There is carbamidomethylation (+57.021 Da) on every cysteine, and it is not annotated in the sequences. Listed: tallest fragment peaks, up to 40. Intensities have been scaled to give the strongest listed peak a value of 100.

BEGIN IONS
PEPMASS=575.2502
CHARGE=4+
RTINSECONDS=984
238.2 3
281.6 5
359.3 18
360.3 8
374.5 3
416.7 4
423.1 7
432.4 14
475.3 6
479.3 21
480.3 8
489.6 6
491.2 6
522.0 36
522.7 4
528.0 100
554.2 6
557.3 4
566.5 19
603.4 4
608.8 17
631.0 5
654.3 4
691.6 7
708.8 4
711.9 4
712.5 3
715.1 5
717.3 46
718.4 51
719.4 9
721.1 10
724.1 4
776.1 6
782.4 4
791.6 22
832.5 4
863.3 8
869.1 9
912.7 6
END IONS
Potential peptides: {"HAEHSGEDFRYHDPETNEK": "confident, 99%"}
Modified residues: none; Elemental formula: C97H136N30O36; Calculated monoisotopic mass: 2296.9734 Da; Matched intensity: 71%; Cleavages seen: 8 of 18; Protein match: Glycine--tRNA ligase (glyQS, A6QHA8); Position in protein: 305-323; Residues the ladder does not order: A2-H4, G6-D8, F9-R10, Y11-H12, P14-E15, T16-K19
Matched peaks: 238.2 is b4++ | 281.6 is b5++ | 359.3 is y6++ | 416.7 is y7++ | 432.4 is b8++ | 475.3 is b4+ | 479.3 is y11+++ | 491.2 is y4+ | 528.0 is b13+++ | 566.5 is y9++ | 608.8 is y15+++ | 717.3 is y6+ | 718.4 is y11++ | 721.1 is y18+++ | 791.6 is b13++ | 832.5 is y7+ | 863.3 is b8+ | 869.1 is y14++

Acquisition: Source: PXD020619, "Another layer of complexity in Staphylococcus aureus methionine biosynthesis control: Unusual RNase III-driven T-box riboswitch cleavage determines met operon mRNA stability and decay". Sample: Staphylococcus aureus subsp. aureus str. Newman. Sample details: strain: Newman; material: cells; medium: chemically defined medium without methionine; treatment: methionine addition after methionine deprivation; dose: 10 mM methionine; time: 240 min after methionine addition; method: Orbitrap Elite, label-free. Cleaved with trypsin. MS/MS fragmentation: CID. Expect fragment mass errors of up to 0.5 m/z.